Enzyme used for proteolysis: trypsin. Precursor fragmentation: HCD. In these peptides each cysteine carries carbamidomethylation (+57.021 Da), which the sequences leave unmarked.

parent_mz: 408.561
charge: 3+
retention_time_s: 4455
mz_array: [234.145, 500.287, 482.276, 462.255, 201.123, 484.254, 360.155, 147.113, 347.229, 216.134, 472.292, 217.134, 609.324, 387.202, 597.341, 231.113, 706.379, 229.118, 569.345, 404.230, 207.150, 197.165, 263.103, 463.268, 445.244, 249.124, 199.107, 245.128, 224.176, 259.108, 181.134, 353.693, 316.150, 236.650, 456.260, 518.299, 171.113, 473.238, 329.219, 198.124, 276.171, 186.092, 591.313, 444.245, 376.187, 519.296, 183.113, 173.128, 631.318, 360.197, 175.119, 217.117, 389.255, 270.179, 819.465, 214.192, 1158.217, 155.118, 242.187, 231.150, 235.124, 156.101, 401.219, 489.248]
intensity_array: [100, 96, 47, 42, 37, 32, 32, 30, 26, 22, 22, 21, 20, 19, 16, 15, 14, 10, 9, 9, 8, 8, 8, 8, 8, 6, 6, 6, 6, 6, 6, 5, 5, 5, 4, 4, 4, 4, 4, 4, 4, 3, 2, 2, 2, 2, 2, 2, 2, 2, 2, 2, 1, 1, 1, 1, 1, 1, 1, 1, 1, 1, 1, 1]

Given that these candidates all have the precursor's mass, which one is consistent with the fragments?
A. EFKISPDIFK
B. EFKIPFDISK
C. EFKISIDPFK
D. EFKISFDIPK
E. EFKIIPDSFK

Answer: B, EFKIPFDISK. Matched b and y fragment ions: 5 for A, 9 for B, 5 for C, 5 for D and 5 for E.

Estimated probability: 99%
Peak assignments: 147.113 y1+, 173.128 internal-IS-CO, 183.113 internal-IS-H2O, 201.123 internal-IS, 214.192 internal-KI-CO, 216.134 y2-H2O+, 217.117 y2-NH3+, 217.134 internal-PF-CO, 229.118 internal-DI, 234.145 y2+, 242.187 internal-KI, 245.128 internal-PF, 249.124 a2+, 259.108 b2-H2O+, 263.103 internal-FD, 276.171 internal-FK, 316.150 internal-DIS, 329.219 y3-H2O+, 347.229 y3+, 353.693 y6++, 360.155 internal-PFD, 376.187 internal-FDI, 387.202 b3-H2O+, 389.255 internal-FKI, 444.245 y4-H2O+, 462.255 y4+, 473.238 internal-IPFD, 500.287 b4-H2O+, 518.299 b4+, 591.313 y5-H2O+, 597.341 b5-H2O+, 609.324 y5+, 706.379 y6+, 819.465 y7+